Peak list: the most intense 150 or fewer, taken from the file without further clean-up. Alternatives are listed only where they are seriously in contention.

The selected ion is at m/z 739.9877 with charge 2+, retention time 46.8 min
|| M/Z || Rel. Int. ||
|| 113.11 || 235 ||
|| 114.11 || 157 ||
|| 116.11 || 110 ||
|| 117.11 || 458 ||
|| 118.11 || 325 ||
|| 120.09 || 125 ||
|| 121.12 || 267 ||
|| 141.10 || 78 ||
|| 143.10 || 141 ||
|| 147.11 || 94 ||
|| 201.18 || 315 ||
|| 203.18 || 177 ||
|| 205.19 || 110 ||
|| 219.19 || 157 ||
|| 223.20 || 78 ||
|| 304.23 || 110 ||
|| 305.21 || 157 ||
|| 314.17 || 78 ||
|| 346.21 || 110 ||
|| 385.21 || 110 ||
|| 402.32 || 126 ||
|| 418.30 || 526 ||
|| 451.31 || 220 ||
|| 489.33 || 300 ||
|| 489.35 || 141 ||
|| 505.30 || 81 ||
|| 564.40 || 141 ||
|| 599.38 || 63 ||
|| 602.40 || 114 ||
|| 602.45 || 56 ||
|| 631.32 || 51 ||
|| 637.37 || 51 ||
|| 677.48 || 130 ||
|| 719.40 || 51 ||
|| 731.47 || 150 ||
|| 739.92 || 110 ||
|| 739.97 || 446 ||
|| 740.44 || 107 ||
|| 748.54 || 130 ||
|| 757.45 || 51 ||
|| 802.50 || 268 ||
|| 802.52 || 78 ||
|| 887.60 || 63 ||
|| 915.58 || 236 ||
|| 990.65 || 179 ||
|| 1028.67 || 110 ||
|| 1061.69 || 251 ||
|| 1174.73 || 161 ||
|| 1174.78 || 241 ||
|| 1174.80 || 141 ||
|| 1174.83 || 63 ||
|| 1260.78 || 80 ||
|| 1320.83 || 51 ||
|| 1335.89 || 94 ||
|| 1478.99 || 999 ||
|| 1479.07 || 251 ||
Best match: [iTRAQ8plex]-LAIEAILK[iTRAQ8plex] - 0.99
PTMs: an iTRAQ 8-plex tag on the N-terminus and an iTRAQ 8-plex tag on K8
Molecular formula: C55[13C]14H123N15[15N]2O17
Theoretical neutral mass: 1477.9693 Da
Precursor mass error: -5.7 ppm
Intensity explained: 58%
Bond coverage: 7 of 7
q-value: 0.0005
Species: Thermococcus eurythermalis
Measured neutral mass: 1477.961 Da
Residues whose order the peaks leave open: none
Identified fragments:
451.31,y1+
564.40,y2+
677.48,y3+
748.54,y4+
990.65,y6+
1061.69,y7+
418.30,b1+
489.33,b2+
602.40,b3+
731.47,b4+
802.50,b5+
915.58,b6+
1028.67,b7+
1478.99,parent+
314.17,int. AIE
385.21,int. AIEA
305.21,whole tag
113.11,reporter
114.11,reporter
116.11,reporter
117.11,reporter
118.11,reporter
121.12,reporter

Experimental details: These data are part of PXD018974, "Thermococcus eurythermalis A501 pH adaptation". The sample was sourced from Thermococcus eurythermalis. The sample: strain: A501; material: cells; medium: Thermococcales rich medium; time: mid-exponential phase; mixed conditions: pH 4, pH 7 (control), pH 9; genome: CP008887-CP008888. Cleavage enzyme: trypsin. Measurements were performed with TripleTOF 5600 as the instrument.